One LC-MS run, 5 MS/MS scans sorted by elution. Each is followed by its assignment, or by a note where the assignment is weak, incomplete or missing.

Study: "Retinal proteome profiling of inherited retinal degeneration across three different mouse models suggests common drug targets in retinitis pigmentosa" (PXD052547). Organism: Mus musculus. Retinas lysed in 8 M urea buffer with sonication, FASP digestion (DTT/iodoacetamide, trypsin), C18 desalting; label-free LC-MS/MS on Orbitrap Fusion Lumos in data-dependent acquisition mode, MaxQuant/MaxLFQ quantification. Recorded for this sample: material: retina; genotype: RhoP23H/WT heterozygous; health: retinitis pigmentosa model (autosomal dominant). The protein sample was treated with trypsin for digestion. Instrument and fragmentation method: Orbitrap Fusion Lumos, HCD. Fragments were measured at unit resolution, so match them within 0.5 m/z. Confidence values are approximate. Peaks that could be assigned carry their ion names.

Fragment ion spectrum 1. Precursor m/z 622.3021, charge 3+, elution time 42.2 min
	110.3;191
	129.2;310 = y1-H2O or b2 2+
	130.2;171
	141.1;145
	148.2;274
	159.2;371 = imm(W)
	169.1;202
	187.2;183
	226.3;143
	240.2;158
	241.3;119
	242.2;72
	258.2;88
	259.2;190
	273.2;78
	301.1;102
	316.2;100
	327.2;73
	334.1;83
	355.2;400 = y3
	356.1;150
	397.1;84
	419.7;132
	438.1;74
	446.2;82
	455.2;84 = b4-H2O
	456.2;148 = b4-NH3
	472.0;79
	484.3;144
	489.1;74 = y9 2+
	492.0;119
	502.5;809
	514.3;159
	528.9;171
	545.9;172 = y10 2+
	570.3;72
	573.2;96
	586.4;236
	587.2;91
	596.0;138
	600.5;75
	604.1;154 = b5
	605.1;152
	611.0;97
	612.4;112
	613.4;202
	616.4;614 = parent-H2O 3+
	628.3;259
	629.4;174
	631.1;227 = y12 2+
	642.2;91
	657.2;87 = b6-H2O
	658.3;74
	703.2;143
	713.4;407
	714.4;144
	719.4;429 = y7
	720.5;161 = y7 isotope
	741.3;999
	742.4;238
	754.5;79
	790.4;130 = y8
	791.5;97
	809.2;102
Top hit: QQTDMAVNWAGGLHHAK selected as M+1 80%; or QQTDMAVN[+0.9840]WAGGLHHAK 10%
Either deamidation, or the instrument picked a heavier isotope.

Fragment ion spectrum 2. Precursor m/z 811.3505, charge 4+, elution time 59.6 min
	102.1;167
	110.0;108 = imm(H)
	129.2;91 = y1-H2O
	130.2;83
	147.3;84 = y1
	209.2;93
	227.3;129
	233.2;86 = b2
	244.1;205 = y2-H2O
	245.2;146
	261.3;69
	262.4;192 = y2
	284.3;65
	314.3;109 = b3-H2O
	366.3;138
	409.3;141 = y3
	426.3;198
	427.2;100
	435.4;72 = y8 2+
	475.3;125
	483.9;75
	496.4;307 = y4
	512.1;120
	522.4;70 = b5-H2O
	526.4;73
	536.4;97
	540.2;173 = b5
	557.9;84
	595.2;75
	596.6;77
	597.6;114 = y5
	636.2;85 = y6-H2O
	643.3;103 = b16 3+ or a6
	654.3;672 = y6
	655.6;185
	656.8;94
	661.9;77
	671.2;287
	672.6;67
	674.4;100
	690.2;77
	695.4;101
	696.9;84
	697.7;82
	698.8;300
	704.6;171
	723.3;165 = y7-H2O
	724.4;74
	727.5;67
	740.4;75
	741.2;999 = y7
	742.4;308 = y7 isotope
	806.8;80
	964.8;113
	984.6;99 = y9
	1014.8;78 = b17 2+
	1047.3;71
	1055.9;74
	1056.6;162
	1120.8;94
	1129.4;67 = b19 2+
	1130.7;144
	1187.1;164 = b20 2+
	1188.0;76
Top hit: MTVAHMWFDNQIHEADTTEDQSGTSFDK selected as M+1 50%; or MTVAHMWFDN[+0.9840]QIHEADTTEDQSGTSFDK 20%; or MTVAHMWFDNQ[+0.9840]IHEADTTEDQSGTSFDK 10%; or anything else 20%

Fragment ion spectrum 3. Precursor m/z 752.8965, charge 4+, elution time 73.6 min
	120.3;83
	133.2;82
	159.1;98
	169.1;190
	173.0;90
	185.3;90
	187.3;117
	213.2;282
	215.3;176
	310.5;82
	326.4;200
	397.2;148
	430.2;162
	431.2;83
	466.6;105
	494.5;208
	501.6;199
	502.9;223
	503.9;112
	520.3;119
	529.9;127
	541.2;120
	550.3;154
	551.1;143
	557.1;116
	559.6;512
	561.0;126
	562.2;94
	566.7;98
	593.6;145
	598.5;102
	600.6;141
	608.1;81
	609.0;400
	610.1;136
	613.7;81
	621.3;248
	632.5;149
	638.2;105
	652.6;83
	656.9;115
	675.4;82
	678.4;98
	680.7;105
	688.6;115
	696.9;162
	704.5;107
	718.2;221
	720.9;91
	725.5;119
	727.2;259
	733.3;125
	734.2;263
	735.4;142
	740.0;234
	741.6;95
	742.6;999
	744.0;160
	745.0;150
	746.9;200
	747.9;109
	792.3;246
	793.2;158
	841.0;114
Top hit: none found

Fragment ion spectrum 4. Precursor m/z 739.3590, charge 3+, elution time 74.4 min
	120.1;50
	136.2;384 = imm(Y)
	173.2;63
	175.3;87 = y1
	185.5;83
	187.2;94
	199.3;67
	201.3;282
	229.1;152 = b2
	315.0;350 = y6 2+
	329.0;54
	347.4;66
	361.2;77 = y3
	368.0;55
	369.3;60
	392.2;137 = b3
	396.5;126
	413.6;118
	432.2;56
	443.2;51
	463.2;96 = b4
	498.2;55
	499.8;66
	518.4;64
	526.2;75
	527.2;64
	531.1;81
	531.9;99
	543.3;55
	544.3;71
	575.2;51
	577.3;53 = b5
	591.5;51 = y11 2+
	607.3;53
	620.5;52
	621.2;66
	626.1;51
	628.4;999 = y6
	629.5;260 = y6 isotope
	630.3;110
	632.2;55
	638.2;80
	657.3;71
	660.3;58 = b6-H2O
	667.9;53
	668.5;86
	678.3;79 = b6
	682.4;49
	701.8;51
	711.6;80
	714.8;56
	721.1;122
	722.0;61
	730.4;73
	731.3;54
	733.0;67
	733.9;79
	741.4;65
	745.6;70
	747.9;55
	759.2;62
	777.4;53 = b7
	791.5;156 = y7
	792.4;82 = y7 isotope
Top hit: DLYANTVLSGGTTMYPGIADR selected as M+1 80%; or anything else 20%

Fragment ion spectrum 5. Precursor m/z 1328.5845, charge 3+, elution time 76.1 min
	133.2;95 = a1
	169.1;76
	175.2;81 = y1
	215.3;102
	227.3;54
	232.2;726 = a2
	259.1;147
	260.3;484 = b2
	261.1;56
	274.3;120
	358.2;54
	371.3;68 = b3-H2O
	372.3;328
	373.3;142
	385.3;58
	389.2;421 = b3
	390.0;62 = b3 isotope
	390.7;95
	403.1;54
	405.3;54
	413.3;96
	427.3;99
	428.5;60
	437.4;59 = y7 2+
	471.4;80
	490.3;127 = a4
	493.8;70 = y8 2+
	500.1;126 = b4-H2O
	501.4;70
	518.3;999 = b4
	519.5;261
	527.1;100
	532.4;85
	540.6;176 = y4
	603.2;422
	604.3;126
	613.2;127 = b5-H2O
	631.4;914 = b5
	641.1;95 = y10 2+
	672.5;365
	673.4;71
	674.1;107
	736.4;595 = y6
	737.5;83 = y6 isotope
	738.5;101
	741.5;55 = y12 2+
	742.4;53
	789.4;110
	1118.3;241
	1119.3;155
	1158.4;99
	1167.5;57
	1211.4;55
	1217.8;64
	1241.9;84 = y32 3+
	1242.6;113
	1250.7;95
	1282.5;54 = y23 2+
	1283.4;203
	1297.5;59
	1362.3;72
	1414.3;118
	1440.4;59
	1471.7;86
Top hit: C[+57.0215]VEELPEWNFDGSSTFQSEGSNSNMYLHPVAM[+15.9949]FR selected as M+2 55%; or C[+57.0215]VEELPEWN[+0.9840]FDGSSTFQSEGSNSNMYLHPVAM[+15.9949]FR selected as M+1 10%; or C[+57.0215]VEELPEWNFDGSSTFQSEGSNSDMYLHPVAM[+15.9949]FR selected as M+1 10%; or C[+57.0215]VEELPEWNFDGSSTFQSEGSN[+0.9840]SNMYLHPVAM[+15.9949]FR selected as M+1 5%; or anything else 20%